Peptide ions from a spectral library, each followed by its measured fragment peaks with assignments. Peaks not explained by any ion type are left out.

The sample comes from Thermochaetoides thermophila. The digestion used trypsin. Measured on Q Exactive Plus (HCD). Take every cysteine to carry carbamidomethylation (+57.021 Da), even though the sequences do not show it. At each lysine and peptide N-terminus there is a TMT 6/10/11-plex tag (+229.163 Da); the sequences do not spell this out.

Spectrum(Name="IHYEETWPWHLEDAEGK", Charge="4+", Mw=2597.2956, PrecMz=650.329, masses=[102.05,110.07,136.08,159.09,230.17,240.66,251.15,256.14,260.14,265.12,284.14,288.13,293.11,315.26,322.19,343.25,376.27,386.71,421.20,433.30,451.23,452.32,480.31,492.75,495.22,501.76,534.28,544.32,555.29,562.34,564.30,585.79,594.80,633.38,634.32,634.82,643.38,655.98,657.34,663.32,705.86,744.42,748.40,772.42,778.35,790.39,798.90,859.44,877.45,901.46,904.94,905.44,913.95,969.46,983.46,983.96,984.50,990.53,1002.51,1127.59,1188.59,1313.66,1410.71], heights=[6,51,62,47,28,12,8,9,4,6,8,4,5,7,14,22,32,41,17,70,32,10,100,26,7,22,6,5,5,35,30,9,8,37,5,5,13,6,6,7,56,6,36,12,10,6,14,7,58,17,6,7,7,4,6,9,14,43,23,17,11,5,5], annotation=["imm. E","imm. H","imm. Y","imm. W","intact tag","b2²⁺","int(HL)","int(WP-CO)","int(TW-CO)","int(YE-CO)","int(WP)","int(TW)","int(YE)","a1","b3²⁺","b1","y1","b4²⁺","int(PWH)","y2","b5²⁺","a2","b2","b6-H2O²⁺","int(HLED)","b6²⁺","int(PWHL)","y3-H2O","y8-H2O²⁺","y3","y8²⁺","b7-H2O²⁺","b7²⁺","y4","b8-H2O²⁺","b8-H2O²⁺ iso1","b3","b13³⁺","y9²⁺","int(PWHLE)","y10²⁺","a4","y5","b4","int(PWHLED)","y11-NH3²⁺","y11²⁺","y6-H2O","y6","b5","y13-H2O²⁺","y13-H2O²⁺ iso1","y13²⁺","y14-H2O²⁺","b13²⁺","b13²⁺ iso1","b6-H2O","y7","b6","y8","b7","y9","y10"])
Posterior probability: 99%

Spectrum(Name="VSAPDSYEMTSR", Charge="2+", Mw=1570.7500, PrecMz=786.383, masses=[104.05,112.09,136.08,158.09,175.12,189.09,230.17,245.12,262.15,293.11,301.24,329.24,346.17,363.20,416.27,459.31,463.18,469.30,477.21,487.31,494.24,584.36,592.22,623.28,699.39,768.40,777.37,855.36,873.38,921.48,949.48,988.40,1050.53,1068.42,1078.52,1085.45,1156.49,1209.57,1225.51,1243.52,1282.61,1310.61], heights=[4,3,12,4,20,4,78,11,5,3,36,53,9,3,36,18,3,5,4,49,27,3,3,4,57,7,29,3,100,7,18,7,5,3,48,72,23,11,5,96,3,6], annotation=["imm. M","imm. R-NH3","imm. Y","y1-NH3","y1","int(TS)","intact tag","y2-NH3","y2","int(YE)","a1","b1","y3-NH3","y3","b2","a3","int(PDSY)","b3-H2O","y4-NH3","b3","y4","b4","int(PDSYE)","y5","b5","b6-H2O","p-H2O²⁺","y7-H2O","y7","a7","b7","y8","a8","y9-NH3","b8","y9","y10","b9","y11-H2O","y11","a10","b10"])
Posterior probability: 99%

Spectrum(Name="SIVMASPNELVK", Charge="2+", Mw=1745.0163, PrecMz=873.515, masses=[212.10,230.17,289.21,317.20,341.14,376.27,402.29,412.27,428.18,430.29,454.23,464.79,475.34,501.36,529.35,588.43,632.40,660.39,703.44,717.47,731.43,790.47,800.45,814.49,818.46,831.52,864.51,865.01,911.54,928.57,997.58,1015.60,1029.56,1086.64,1130.60,1158.60,1200.64,1217.67,1243.69,1271.68,1316.74,1370.75,1429.83], heights=[5,78,7,45,11,85,24,5,3,74,6,3,33,12,84,28,10,84,8,11,78,12,10,4,90,7,19,30,3,100,3,63,6,53,4,24,5,52,4,17,37,16,10], annotation=["int(PN)","intact tag","a1","b1","int(PNE)","y1","a2","b2-H2O","int(SPNE)","b2","int(PNEL)","y6²⁺","y2","a3","b3","y3","a4","b4","a5","y4","b5","a6","b6-H2O","y5-NH3","b6","y5","p-H2O²⁺","p-H2O²⁺ iso1","y6-NH3","y6","y7-H2O","y7","b8","y8","a9","b9","y9-NH3","y9","a10","b10","y10","b11","y11"])
Posterior probability: 99%

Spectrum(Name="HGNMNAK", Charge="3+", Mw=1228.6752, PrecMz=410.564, masses=[104.05,110.07,172.07,184.12,212.63,230.17,246.09,260.64,269.65,335.17,339.23,367.23,376.27,383.68,392.19,396.25,424.25,429.30,447.31,510.30,520.28,538.29,544.33,561.35,641.34,669.33,675.37,692.39,766.35,783.37], heights=[15,8,2,34,10,67,3,3,91,9,8,26,75,7,3,2,31,5,72,22,2,100,43,51,10,13,9,7,2,4], annotation=["imm. M","imm. H","int(GN)","b1²⁺","b2²⁺","intact tag","int(NM)","b3-H2O²⁺","b3²⁺","b4²⁺","a1","b1","y1","b5-NH3²⁺","b5²⁺","a2","b2","y2-H2O","y2","a3","b3-H2O","b3","y3-NH3","y3","a4","b4","y4-NH3","y4","b5-NH3","b5"])
Posterior probability: 99%

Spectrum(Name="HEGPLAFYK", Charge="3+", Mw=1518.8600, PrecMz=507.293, masses=[102.05,110.07,120.08,136.08,155.08,183.15,184.12,191.12,211.14,219.11,230.17,248.64,268.14,270.17,277.15,282.18,283.14,284.12,311.14,325.68,339.23,343.71,359.25,367.23,373.21,376.27,382.22,417.74,468.27,496.27,525.30,535.28,539.34,553.29,650.34,668.40,686.41,735.43,757.44,763.43,806.47,834.47,870.53,953.54,981.53], heights=[1,2,26,12,1,5,1,5,1,2,14,3,2,2,35,2,6,1,1,47,2,1,1,16,2,59,35,20,1,14,1,3,97,100,3,1,68,13,45,18,7,23,7,2,4], annotation=["imm. E","imm. H","imm. F","imm. Y","int(GP)","int(PL-CO)","b1²⁺","int(AF-CO)","int(PL)","int(AF)","intact tag","b2²⁺","b3-H2O²⁺","y2²⁺","b3²⁺","int(PLA)","int(FY-CO)","int(EGP)","int(FY)","b4²⁺","a1","y3²⁺","y1-NH3","b1","b5-H2O²⁺","y1","b5²⁺","b6²⁺","a2","b2","a3","b3-H2O","y2","b3","b4","y3-H2O","y3","a5","y4","b5","a6","b6","y5","a7","b7"])
Posterior probability: 99%

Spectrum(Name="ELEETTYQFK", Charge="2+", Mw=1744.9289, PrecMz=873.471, masses=[136.08,230.17,331.22,359.21,376.27,444.30,472.29,506.32,523.34,573.34,601.34,634.38,651.40,702.38,730.38,803.43,813.42,814.47,831.43,864.46,864.96,904.48,914.46,915.52,932.48,999.54,1016.56,1067.54,1077.53,1095.54,1145.60,1195.59,1223.60,1256.63,1274.64,1370.67,1387.72], heights=[6,100,23,62,58,8,25,4,49,10,44,5,34,11,43,7,5,31,33,33,38,7,12,27,47,3,41,9,15,23,29,9,39,5,27,18,34], annotation=["imm. Y","intact tag","a1","b1","y1","a2","b2","y2-NH3","y2","a3","b3","y3-NH3","y3","a4","b4","a5","b5-H2O","y4","b5","p-H2O²⁺","p-NH3²⁺","a6","b6-H2O","y5","b6","y6-NH3","y6","a7","b7-H2O","b7","y7","a8","b8","y8-H2O","y8","b9","y9"])
Posterior probability: 99%